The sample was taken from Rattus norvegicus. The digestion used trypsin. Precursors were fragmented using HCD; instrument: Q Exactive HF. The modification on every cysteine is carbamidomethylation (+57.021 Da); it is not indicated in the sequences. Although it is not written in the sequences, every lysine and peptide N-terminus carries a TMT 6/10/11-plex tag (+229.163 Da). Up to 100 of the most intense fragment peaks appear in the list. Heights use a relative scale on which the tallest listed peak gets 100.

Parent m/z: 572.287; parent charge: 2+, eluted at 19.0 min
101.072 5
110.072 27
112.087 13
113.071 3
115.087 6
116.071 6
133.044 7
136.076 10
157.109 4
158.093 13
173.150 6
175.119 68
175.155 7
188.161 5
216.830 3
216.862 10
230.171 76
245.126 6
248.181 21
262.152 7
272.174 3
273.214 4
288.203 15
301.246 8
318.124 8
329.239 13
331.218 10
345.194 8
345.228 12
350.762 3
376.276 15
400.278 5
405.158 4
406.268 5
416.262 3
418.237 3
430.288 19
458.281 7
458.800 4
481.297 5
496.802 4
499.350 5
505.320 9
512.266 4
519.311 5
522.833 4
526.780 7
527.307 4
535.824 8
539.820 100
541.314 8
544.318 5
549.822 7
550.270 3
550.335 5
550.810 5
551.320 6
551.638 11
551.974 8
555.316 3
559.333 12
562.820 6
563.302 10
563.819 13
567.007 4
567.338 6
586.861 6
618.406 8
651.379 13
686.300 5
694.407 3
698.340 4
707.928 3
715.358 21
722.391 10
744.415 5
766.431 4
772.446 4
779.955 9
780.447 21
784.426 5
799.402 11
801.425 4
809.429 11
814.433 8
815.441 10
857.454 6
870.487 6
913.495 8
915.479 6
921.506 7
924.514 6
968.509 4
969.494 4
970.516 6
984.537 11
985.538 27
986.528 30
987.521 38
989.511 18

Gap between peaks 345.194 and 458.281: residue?
It works out to 113.087, which fits leucine or isoleucine (L/I) (residue mass 113.084).

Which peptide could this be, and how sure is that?
DLTYSCR
Probability correct: 98%
Alternative assignments: none

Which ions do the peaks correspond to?
112.09: immonium R-17, 133.04: immonium C(cam), 136.08: immonium Y, 157.11: y1-18, 158.09: y1-17, 175.12: y1, 230.17: whole tag, 318.12: y2-17, 345.19: b1, 405.16: y3-17, 430.29: a2, 458.28: b2, 541.31: b3-18, 559.33: b3, 686.30: y5, 722.39: b4, 809.43: b5

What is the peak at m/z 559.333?
Peak at m/z 559.333, assigned b3: the first 3 residues (DLT), charge 1+.

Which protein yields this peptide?
Retinoic acid receptor RXR-beta (Rxrb, P49743), residues 161 to 167.

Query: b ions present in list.
b1, b2, b3, b4 and b5.